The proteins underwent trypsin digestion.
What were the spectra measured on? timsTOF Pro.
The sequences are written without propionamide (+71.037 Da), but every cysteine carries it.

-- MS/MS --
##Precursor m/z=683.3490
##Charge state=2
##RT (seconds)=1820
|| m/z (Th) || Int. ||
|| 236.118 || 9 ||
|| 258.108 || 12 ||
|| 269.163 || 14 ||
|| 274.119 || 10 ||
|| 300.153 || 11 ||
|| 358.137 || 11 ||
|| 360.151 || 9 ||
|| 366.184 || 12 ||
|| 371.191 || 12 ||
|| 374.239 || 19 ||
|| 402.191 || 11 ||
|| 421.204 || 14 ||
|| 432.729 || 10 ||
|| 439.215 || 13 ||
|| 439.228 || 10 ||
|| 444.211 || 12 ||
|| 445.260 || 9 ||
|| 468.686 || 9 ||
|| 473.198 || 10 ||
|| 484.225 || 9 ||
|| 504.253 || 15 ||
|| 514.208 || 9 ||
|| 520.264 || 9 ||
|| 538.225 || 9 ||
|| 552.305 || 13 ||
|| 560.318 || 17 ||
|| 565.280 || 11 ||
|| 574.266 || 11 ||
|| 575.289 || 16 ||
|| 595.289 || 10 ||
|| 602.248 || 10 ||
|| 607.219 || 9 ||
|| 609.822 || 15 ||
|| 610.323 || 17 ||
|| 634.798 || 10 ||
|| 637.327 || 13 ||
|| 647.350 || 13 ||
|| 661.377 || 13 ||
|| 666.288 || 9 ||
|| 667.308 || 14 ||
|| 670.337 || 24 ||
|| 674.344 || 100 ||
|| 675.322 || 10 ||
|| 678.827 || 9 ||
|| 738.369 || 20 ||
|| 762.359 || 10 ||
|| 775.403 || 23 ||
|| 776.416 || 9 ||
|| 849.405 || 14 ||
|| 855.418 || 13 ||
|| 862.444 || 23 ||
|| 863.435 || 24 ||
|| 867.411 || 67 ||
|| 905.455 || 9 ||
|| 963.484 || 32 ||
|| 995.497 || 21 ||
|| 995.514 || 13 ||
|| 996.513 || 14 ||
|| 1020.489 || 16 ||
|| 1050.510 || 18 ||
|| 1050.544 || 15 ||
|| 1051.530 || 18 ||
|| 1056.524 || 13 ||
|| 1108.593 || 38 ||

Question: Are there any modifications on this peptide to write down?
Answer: No, none.

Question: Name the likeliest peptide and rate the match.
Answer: EQLKEEGIEYK, probability 99%

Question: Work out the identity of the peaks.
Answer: y3 at 439.22; y4 at 552.31; y6 at 738.37; y7 at 867.41; y8 at 995.50; y9 at 1108.59; b2 at 258.11; b3 at 371.19; b9 at 1056.52; y3-H2O at 421.20; y7-H2O at 849.41; y10-H2O 2+ at 609.82; b5-H2O at 610.32; precursor-H2O 2+ at 674.34; int. KEEG at 444.21

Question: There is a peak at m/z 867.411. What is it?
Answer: It is y7 at m/z 867.411: the last 7 residues (EEGIEYK), charge 1+.